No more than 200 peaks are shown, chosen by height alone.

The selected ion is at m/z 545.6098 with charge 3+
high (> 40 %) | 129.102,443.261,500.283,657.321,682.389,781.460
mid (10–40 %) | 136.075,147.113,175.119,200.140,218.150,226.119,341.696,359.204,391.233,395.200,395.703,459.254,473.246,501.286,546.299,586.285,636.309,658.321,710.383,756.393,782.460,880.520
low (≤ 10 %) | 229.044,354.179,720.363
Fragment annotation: 129.102 is y1-H2O; 147.113 is y1; 200.140 is b2; 218.150 is y2; 226.119 is int(PQ); 341.696 is y7-H3PO4^2; 354.179 is int(GPQA); 391.233 is y8-H3PO4^2; 443.261 is y4; 500.283 is y5; 501.286 is y5 isotope; 586.285 is b5; 636.309 is b12-H2O^2; 657.321 is b6; 658.321 is b6 isotope; 682.389 is y7-H3PO4; 756.393 is b7; 781.460 is y8-H3PO4; 782.460 is y8-H3PO4 isotope; 880.520 is y9-H3PO4
Suggested sequence: AKEEQAVVS(ph)LGPQAK
How sure: 99%
Other possibilities: none found
PTMs: phosphorylation on S9 | Elemental formula: C67H116N19O26P | Calculated mass: 1633.8077 Da | Intensity explained: 73% | Cleavages seen: 8 of 14 | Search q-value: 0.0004 | From protein: Small ribosomal subunit protein uS11 (rps-14, P48150) | Protein positions: 9-23 | Observed mass: 1633.808 Da

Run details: Sample organism: Caenorhabditis elegans. Recorded for this sample: material: whole animals, neuronal proteins labelled by TurboID; genotype: pan-neuronal pkc-1(A160E) gain of function; pan-neuronal TurboID; time: young adult; extract: streptavidin-enriched proteins, phosphopeptides. Enzyme used for proteolysis: trypsin. The instrument in this experiment was Q Exactive HF; ions were fragmented by HCD.